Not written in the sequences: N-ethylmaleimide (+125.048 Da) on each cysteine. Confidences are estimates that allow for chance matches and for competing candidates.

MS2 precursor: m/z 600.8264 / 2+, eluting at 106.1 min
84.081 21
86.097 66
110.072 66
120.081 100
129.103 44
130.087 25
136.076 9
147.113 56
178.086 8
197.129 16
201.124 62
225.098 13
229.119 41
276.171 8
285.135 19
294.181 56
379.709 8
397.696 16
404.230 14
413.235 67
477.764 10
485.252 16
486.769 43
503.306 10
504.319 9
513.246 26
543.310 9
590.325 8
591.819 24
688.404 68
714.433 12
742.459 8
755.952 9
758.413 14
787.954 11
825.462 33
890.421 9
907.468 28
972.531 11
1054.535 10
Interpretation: DLFHSPPIFK
Posterior probability: 99%
Modifications: none | Elemental formula: C59H85N13O14 | Calculated monoisotopic mass: 1199.6339 Da | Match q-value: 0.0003 | Protein: Apoptosis inhibitor 5 homolog (cass, Q9V431) | Position in protein: 431-440 | Species: Drosophila melanogaster | Precursor neutral mass: 1199.638 Da | Order not fixed by the main ion series: S5-P6
Ions assigned:
120.081 immonium F
688.404 y6
413.235 y7^2+
110.072 immonium H
86.097 immonium L/I
201.124 a2
294.181 y2
147.113 y1
129.103 y1-18
486.769 y8^2+
229.119 b2
825.462 y7
907.468 b8
513.246 b4
130.087 y1-17
591.819 prec-18^2+
84.081 immonium K-17
285.135 int. FH
397.696 b7^2+
485.252 a4
404.230 y7-18^2+
225.098 int. HS
972.531 y8
1054.535 b9
477.764 y8-18^2+
543.310 y9^2+
504.319 y4
276.171 y2-18

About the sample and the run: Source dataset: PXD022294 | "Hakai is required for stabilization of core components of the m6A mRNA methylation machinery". Sample from Drosophila melanogaster. The study asks how the E3 ubiquitin ligase Hakai contributes to the m6A mRNA methyltransferase complex in Drosophila S2R+ cells. Proteome analyses compared Hakai-depleted cells with lacZ dsRNA control cells using SILAC forward and reverse label swaps, and label-free proteomes were acquired for control knockdowns. Sample conditions: strain: S2R+; material: cells; silac mix: Hakai knockdown (heavy) vs lacZ control knockdown (light), forward. Peptides were generated by digestion with trypsin. Fragmentation by HCD; spectra measured on Q Exactive Plus.